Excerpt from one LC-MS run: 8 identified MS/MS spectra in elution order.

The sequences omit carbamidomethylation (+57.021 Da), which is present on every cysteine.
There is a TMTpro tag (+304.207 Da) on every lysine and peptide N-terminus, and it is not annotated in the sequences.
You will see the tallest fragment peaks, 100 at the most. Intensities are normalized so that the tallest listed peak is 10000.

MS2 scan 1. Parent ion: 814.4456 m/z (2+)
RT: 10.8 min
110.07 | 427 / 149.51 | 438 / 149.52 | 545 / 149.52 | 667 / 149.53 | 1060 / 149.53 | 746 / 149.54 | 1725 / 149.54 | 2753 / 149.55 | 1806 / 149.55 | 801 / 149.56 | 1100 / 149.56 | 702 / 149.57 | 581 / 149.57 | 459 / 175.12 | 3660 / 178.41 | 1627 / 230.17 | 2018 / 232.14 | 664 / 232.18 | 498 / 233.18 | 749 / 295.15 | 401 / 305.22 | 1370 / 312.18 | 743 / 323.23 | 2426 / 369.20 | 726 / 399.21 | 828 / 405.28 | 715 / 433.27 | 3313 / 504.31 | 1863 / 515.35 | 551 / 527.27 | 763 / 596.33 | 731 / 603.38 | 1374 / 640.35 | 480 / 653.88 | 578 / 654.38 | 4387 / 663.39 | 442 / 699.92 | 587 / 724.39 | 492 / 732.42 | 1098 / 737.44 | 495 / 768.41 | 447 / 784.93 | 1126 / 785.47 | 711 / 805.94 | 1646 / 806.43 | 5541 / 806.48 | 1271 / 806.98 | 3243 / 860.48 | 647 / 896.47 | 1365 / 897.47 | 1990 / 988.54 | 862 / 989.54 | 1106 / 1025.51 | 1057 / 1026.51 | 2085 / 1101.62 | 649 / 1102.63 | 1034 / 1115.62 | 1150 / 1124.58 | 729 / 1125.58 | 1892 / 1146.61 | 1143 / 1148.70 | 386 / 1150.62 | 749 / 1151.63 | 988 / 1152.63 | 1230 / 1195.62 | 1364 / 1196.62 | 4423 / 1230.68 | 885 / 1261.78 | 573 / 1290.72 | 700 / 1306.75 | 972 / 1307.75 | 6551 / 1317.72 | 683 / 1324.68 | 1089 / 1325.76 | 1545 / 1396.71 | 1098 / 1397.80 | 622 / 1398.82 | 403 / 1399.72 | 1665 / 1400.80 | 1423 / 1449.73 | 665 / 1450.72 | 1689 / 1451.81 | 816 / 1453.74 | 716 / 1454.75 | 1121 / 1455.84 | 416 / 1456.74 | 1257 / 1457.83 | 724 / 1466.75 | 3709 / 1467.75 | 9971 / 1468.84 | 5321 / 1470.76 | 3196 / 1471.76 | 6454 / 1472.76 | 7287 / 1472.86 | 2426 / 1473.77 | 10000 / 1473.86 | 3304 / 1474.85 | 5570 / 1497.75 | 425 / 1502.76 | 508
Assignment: QAVEQQIQSHR, good
Modified residues: only the fixed ones | Mass error: +0.2 ppm | Organism: Homo sapiens
Fragment annotation: imm(H) 110.07, y1 175.12, y2-NH3 295.15, tag ion 305.22, y2 312.18, y3 399.21, a1 405.28, b1 433.27, b2 504.31, y4 527.27, b3 603.38, y5 640.35, b4 732.42, y6 768.41, b5 860.48, y7 896.47, b6 988.54, y8 1025.51, b7 1101.62, y9 1124.58, y10 1195.62

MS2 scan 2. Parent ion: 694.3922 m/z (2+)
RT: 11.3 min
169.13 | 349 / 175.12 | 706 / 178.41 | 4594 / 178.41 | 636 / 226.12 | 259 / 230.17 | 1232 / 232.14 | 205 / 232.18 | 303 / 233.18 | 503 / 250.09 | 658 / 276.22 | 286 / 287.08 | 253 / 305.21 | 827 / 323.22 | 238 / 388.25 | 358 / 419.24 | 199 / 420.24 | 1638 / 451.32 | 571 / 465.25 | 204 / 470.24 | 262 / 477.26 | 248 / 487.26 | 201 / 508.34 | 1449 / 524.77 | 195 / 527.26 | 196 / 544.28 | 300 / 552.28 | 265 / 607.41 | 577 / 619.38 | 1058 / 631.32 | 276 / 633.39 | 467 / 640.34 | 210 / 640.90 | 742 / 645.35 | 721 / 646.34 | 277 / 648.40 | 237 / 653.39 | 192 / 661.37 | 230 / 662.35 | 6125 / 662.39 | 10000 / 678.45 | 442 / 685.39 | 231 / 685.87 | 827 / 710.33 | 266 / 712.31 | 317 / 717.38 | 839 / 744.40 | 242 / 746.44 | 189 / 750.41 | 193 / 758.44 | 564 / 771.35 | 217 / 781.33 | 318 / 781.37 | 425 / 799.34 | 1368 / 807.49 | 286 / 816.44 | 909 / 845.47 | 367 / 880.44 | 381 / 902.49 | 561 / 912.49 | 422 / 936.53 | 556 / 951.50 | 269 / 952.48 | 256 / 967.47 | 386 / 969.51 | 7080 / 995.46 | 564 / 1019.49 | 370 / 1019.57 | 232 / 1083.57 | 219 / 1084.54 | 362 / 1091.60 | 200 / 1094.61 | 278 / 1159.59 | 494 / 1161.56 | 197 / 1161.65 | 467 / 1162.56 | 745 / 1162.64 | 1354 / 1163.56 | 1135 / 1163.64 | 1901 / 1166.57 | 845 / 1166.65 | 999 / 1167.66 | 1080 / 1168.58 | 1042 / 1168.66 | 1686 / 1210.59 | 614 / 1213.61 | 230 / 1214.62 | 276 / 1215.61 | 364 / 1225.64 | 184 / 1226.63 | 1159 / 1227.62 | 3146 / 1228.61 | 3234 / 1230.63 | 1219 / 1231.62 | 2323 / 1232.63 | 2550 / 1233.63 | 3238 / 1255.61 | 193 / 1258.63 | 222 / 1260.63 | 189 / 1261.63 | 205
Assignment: M(ox)EEAVGK, good
Modified residues: oxidation on M1 | Mass error: +1.8 ppm | Organism: Homo sapiens
Fragment annotation: tag ion 305.21, y1 451.32, y2 508.34, y3 607.41, b3-CH4SO 646.34, precursor-CH4SO++ 662.39, y4 678.45, precursor-H2O++ 685.39, precursor-NH3++ 685.87, b3 710.33, b4-CH4SO 717.38, b4 781.37, y5 807.49, b5-CH4SO 816.44, b5 880.44, y6 936.53
Looks chimeric with: DGPALSGPQSR (2+), giving y1 175.12, b2 477.26, y4 487.26, y5 544.28, y6 631.32, b4 645.35, y7 744.40, b5 758.44, b6 845.47, b7 902.49, y9 912.49, y10 969.51

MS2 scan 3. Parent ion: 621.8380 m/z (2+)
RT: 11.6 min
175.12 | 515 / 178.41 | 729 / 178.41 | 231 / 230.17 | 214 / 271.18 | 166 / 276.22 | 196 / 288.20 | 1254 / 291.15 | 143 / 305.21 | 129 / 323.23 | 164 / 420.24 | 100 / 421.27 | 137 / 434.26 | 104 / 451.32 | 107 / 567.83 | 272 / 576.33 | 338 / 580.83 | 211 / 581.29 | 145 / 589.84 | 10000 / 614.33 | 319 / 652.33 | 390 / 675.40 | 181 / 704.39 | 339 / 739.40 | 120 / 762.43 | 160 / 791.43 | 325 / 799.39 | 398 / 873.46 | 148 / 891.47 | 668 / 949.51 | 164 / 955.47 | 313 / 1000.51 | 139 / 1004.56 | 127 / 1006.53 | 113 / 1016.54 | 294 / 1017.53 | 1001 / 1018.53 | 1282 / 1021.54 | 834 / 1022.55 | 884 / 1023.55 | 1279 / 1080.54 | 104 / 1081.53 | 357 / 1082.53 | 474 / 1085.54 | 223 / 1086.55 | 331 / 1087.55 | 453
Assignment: M(ox)STVSELR, good
Modified residues: oxidation on M1 | Mass error: +0.3 ppm | Organism: Homo sapiens
Fragment annotation: y1 175.12, y2-NH3 271.18, y2 288.20, tag ion 305.21, b3-CH4SO 576.33, precursor-CH4SO++ 589.84, b4-CH4SO 675.40, y6 704.39, b4 739.40, b5-CH4SO 762.43, y7 791.43, b6-CH4SO 891.47, b6 955.47, b7-CH4SO 1004.56

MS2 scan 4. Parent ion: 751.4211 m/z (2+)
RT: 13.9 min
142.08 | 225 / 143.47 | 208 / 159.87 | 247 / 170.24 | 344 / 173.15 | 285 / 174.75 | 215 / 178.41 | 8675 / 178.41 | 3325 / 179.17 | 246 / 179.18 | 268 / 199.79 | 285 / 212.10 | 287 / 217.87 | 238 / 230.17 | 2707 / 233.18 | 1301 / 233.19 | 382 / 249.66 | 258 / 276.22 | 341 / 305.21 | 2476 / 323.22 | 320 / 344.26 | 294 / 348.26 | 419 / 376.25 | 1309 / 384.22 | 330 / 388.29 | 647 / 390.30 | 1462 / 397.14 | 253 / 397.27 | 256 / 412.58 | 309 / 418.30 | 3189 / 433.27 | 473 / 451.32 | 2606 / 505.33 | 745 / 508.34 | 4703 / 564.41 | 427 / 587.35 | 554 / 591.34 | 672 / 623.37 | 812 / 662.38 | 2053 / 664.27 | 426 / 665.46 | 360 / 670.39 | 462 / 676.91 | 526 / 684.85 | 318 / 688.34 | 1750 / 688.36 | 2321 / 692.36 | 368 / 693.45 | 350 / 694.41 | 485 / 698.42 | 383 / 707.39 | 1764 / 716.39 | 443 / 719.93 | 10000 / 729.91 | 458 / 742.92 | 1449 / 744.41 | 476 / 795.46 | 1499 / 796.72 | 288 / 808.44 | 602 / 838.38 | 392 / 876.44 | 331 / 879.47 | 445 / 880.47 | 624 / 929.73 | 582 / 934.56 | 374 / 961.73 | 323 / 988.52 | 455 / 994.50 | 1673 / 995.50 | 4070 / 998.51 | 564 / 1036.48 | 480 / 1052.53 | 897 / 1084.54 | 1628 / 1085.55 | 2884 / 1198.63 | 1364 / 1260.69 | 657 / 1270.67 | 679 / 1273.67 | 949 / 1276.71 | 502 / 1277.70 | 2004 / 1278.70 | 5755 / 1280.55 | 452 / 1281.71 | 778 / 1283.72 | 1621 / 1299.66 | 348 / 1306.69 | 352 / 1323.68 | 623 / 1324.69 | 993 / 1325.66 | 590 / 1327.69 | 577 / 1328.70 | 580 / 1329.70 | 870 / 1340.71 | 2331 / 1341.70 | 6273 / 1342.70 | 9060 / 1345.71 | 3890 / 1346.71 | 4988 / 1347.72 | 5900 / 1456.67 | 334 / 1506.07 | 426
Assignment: ISSDTADGK, firm
Modified residues: only the fixed ones | Mass error: -0.3 ppm | Organism: Homo sapiens
Fragment annotation: tag ion 305.21, a1 390.30, b1 418.30, y1 451.32, b2 505.33, y2 508.34, y3 623.37, y4 694.41, b4 707.39, y5 795.46, b5 808.44, b6 879.47, b7 994.50, y8 1084.54

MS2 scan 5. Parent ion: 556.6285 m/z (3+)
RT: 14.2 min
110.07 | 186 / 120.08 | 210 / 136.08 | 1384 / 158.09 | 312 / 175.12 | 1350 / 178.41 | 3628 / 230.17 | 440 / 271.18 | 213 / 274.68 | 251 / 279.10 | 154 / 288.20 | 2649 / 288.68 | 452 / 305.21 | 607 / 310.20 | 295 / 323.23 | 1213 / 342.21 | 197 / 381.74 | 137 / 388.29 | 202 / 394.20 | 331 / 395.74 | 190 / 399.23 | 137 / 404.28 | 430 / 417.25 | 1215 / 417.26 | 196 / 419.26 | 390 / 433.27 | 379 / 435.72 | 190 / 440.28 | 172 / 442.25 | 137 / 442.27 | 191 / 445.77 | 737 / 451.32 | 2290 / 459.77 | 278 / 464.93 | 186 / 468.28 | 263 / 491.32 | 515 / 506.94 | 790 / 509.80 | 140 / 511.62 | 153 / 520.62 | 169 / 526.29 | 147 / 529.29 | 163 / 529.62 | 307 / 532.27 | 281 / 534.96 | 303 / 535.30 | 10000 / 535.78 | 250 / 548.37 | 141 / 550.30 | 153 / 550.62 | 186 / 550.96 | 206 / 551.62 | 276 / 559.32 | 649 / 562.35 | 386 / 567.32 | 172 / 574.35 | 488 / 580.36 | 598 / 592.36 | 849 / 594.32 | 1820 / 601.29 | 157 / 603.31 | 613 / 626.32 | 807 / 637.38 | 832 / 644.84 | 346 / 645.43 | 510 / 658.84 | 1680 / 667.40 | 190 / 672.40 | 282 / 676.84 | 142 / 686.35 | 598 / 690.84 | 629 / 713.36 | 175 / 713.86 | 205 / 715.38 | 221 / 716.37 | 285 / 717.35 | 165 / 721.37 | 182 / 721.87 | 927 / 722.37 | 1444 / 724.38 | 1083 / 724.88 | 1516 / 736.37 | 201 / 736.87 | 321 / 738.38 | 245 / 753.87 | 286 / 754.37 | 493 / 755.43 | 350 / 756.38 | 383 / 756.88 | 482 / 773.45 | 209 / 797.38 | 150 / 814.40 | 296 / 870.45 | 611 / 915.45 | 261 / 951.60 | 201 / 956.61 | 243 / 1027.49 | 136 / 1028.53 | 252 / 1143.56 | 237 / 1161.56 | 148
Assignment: RDLTQM(ox)ADELR, firm
Modified residues: oxidation on M6 | Mass error: +0.2 ppm | Organism: Homo sapiens
Fragment annotation: y1-NH3 158.09, y1 175.12, y2-NH3 271.18, y2 288.20, b2++ 288.68, tag ion 305.21, b4++ 395.74, y3-H2O 399.23, y3 417.25, b5++ 459.77, y4 532.27, precursor-CH4SO+++ 535.30, precursor-H2O+++ 550.62, precursor-NH3+++ 550.96, b2-NH3 559.32, y5 603.31, b8++ 626.32, b3-NH3 672.40, y6-CH4SO 686.35, b9++ 690.84, b10-H2O++ 738.38, b4-NH3 773.45, y7-CH4SO 814.40, y8-CH4SO 915.45, y9-CH4SO 1028.53, y10-CH4SO 1143.56

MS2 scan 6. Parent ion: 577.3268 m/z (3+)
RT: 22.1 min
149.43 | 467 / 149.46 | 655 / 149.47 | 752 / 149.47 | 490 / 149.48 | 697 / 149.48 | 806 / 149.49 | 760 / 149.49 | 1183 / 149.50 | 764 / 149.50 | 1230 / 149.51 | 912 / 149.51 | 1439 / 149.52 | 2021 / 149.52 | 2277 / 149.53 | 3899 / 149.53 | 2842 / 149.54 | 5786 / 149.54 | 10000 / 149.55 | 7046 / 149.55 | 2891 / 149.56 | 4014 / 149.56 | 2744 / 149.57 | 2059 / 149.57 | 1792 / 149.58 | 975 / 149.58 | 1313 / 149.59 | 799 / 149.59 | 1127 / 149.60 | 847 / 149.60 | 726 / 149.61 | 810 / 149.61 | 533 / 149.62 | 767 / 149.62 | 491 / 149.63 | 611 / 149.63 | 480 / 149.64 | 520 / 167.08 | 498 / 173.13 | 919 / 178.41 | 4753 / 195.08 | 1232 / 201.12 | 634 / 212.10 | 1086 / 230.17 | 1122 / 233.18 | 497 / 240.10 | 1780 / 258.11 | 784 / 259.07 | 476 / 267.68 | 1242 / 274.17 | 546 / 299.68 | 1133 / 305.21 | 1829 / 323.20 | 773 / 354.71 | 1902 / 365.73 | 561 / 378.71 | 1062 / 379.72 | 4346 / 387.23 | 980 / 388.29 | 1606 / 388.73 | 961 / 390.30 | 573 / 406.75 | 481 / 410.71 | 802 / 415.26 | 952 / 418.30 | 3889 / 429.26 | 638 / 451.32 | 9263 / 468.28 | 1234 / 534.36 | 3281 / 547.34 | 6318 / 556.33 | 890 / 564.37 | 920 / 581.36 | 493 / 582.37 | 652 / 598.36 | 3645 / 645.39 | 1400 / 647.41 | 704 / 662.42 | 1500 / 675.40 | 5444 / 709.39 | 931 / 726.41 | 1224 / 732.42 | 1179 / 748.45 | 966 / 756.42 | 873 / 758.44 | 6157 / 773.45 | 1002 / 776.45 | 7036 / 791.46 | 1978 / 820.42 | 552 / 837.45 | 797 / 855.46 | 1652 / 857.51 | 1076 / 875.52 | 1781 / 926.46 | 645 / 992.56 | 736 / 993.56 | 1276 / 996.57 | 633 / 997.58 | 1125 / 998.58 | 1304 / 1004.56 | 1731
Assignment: LEQTVEQM(ox)K, firm
Modified residues: oxidation on M8 | Mass error: +0.5 ppm | Organism: Homo sapiens
Fragment annotation: y2-CH4SO++ 267.68, y2++ 299.68, tag ion 305.21, a1 390.30, b1 418.30, y1 451.32, y2-CH4SO 534.36, b2 547.34, y2 598.36, a3 647.41, y3-CH4SO 662.42, b3 675.40, y3-NH3 709.39, y3 726.41, a4 748.45, b4-H2O 758.44, b4 776.45, y4-CH4SO 791.46, y4-H2O 837.45, y4 855.46, b5-H2O 857.51, b5 875.52, b6 1004.56

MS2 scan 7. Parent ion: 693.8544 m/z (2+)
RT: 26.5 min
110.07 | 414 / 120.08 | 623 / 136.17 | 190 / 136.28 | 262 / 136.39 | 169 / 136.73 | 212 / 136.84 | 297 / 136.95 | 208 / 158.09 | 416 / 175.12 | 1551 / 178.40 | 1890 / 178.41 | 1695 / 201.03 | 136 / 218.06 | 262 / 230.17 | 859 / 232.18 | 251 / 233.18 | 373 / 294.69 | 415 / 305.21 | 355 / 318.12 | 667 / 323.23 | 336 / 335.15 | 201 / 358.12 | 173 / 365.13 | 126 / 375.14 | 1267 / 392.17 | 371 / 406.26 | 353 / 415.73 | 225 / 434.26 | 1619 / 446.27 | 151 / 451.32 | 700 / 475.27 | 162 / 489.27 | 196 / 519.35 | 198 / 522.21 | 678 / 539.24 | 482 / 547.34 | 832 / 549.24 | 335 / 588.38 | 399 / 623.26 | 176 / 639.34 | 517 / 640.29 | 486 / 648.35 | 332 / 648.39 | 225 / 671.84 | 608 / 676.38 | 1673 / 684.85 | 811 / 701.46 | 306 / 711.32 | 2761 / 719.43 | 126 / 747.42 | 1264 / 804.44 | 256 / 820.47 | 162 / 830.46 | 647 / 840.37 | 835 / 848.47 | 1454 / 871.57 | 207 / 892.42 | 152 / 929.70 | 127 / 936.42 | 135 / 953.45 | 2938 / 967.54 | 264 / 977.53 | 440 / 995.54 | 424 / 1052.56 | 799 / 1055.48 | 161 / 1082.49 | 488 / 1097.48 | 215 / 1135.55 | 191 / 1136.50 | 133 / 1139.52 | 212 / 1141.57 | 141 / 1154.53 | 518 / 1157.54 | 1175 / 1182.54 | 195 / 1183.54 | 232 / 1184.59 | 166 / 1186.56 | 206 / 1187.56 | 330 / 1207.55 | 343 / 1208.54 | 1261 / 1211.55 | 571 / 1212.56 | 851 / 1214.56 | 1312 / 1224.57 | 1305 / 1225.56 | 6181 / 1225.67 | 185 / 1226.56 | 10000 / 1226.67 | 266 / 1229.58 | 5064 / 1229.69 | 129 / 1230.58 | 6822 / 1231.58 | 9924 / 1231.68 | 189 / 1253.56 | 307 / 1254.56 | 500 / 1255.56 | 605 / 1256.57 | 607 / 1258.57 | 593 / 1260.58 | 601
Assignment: ELEATFGCR, firm
Modified residues: only the fixed ones | Mass error: +0.6 ppm
Fragment annotation: imm(F) 120.08, y1-NH3 158.09, y1 175.12, tag ion 305.21, y2-NH3 318.12, y2 335.15, FGC internal 365.13, y3-NH3 375.14, y3 392.17, a1 406.26, b1 434.26, a2 519.35, y4-NH3 522.21, y4 539.24, b2 547.34, y5-NH3 623.26, y5 640.29, a3 648.39, b3 676.38, precursor-H2O++ 684.85, y6 711.32, a4 719.43, b4 747.42, a5 820.47, b5-H2O 830.46, y7 840.37, b5 848.47, y8-NH3 936.42, y8 953.45, a6 967.54, b6-H2O 977.53, b6 995.54, b7 1052.56

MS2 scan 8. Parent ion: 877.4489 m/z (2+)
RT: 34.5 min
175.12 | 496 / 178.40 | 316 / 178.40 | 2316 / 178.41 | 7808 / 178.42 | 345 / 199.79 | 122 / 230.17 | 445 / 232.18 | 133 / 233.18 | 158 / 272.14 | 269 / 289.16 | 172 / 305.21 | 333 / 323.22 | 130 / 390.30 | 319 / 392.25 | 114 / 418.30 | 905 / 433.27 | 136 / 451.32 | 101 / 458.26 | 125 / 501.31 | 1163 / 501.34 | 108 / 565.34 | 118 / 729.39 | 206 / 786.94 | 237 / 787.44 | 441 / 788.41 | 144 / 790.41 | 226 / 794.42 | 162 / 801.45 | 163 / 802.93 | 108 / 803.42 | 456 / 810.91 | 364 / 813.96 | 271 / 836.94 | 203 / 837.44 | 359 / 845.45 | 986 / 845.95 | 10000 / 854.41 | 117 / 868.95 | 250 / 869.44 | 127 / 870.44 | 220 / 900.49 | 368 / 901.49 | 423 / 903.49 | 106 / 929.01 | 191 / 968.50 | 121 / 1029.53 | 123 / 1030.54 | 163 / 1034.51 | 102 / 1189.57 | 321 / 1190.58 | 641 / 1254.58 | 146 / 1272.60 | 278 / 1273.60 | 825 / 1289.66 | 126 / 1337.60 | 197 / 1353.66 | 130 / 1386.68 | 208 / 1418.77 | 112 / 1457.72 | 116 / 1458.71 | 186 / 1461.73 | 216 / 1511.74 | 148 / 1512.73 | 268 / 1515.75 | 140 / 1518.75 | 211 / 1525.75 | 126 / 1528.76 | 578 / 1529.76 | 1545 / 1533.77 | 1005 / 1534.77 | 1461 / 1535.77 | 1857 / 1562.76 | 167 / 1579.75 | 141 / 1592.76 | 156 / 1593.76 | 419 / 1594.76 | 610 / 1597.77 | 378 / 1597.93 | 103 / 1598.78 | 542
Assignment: LM(ox)CELGNDVINR, good
Modified residues: oxidation on M2 | Mass error: +0.5 ppm | Organism: Homo sapiens
Fragment annotation: y1 175.12, y2-NH3 272.14, y2 289.16, tag ion 305.21, a1 390.30, b1 418.30, y4 501.31, b2-CH4SO 501.34, b2 565.34, b4-CH4SO 790.41, precursor-CH4SO++ 845.45, b4 854.41, y8 900.49, y8 M+1 901.49, b5-CH4SO 903.49, y9 1029.53, y11-CH4SO 1272.60, b11-NH3 1562.76

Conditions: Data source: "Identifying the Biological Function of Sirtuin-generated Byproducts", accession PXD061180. In terms of species, the sample is from Homo sapiens. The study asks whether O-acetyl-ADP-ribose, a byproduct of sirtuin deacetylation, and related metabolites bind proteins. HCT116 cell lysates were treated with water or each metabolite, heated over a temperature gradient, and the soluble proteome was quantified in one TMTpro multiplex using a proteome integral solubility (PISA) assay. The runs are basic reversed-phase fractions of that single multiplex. Sample conditions: strain: HCT116; material: cell lysate; extract: soluble fraction after 48-58 °C heat gradient; multiplexed treatments: water control, O-acetyl-ADP-ribose, ADP-ribose, nicotinamide, NAD, AMP (1 mM each). Proteolytic enzyme: trypsin. Mass spectrometer Orbitrap Fusion Lumos, fragmentation HCD.